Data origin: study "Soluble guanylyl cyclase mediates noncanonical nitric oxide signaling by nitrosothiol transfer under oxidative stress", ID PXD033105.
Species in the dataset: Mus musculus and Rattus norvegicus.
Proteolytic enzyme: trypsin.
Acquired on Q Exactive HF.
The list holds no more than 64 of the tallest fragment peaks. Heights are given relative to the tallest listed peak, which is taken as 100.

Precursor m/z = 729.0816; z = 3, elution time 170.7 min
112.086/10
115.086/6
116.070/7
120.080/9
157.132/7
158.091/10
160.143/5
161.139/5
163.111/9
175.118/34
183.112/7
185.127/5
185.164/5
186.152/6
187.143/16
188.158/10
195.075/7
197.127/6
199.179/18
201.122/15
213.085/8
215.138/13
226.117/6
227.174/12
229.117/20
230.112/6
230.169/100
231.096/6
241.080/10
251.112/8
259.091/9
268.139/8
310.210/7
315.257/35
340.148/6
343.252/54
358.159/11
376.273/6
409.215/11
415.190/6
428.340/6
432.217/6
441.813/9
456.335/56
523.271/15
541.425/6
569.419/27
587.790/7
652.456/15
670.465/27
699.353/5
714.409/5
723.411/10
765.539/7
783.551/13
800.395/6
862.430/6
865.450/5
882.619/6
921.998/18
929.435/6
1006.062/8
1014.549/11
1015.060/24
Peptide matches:
1. [TMT6plex]-ILITIVEEVETQRQER - 99%
PTMs: a TMT 6/10/11-plex tag on the N-terminus; Formula: C92[13C]4H166N25[15N]O31; Share of listed intensity explained: 79%; Backbone bonds with an ion: 11 of 15; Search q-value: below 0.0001; Measured neutral mass: 2184.223 Da; Order not fixed by the main ion series: V9-E10, T11-R13, Q14-E15
Identified fragments: Imm-R-NH3 112.086 | y1-NH3 158.091 | y1 175.118 | int(IT-CO) 187.143 | int(IT-H2O) 197.127 | int(LI-CO) 199.179 | int(VE-CO) 201.122 | int(ET-H2O) 213.085 | int(IT) 215.138 | int(LI) 227.174 | int(VE) 229.117 | int(TQ) 230.112 | tag ion 230.169 | int(ET) 231.096 | int(EE-H2O) 241.080 | int(EE) 259.091 | a1 315.257 | int(VEE-H2O) 340.148 | b1 343.252 | int(VEE) 358.159 | y6^2 409.215 | y3-NH3 415.190 | a2 428.340 | y3 432.217 | b2 456.335 | y8^2 523.271 | a3 541.425 | b3 569.419 | y9^2 587.790 | b4-H2O 652.456 | b4 670.465 | y5-NH3 699.353 | p-NH3^3 723.411 | b5-H2O 765.539 | b5 783.551 | y6-NH3 800.395 | y14^2 865.450 | b6 882.619 | y15^2 921.998 | y7-NH3 929.435 | b15^2 1006.062